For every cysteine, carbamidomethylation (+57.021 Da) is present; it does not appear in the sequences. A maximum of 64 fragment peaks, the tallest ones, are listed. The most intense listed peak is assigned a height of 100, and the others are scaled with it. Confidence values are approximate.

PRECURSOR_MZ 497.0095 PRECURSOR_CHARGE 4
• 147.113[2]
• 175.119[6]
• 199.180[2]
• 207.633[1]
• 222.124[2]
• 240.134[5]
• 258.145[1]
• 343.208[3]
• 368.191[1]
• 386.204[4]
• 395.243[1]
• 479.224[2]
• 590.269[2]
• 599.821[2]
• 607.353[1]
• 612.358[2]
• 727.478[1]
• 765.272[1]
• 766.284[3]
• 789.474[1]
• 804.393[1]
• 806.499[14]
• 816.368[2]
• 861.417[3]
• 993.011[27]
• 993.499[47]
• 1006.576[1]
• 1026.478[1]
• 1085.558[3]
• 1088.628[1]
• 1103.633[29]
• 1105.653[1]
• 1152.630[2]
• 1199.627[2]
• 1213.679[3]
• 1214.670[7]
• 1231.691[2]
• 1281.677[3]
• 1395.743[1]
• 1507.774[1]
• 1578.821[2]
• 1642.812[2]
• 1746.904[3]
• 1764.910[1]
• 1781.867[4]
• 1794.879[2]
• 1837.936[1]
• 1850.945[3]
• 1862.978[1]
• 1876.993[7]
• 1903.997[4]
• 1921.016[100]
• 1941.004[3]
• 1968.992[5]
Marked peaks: y1 = 175.119, b3++ = 207.633, y3 = 343.208, y5 = 590.269, y10++ = 599.821, y7 = 816.368, b14-H2O++ = 861.417, p++ = 993.011, y9 = 1085.558, b9-CH4SO = 1105.653, b9-NH3 = 1152.630, y11-CH4SO = 1281.677, b11 = 1395.743, y13-CH4SO = 1507.774, b13-CH4SO = 1578.821, b13 = 1642.812, b15-CH4SO = 1746.904
Possible peptides: {"TRRPEM[Oxidation]LLRPESCPAR": 0.90}
Mods: oxidation on M6; Monoisotopic mass: 1984.0095 Da; Cleavages seen: 7 of 15; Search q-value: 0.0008; Protein match: Agrin (AGRN, O00468); Location: 337-352; Taxon: Homo sapiens; Neutral mass: 1984.009 Da

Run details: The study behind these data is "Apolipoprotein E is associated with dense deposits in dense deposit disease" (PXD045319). This one is from Homo sapiens. The sample: material: laser-microdissected glomeruli (FFPE kidney biopsy); clinical group: C3 glomerulonephritis. Digestion was done with trypsin.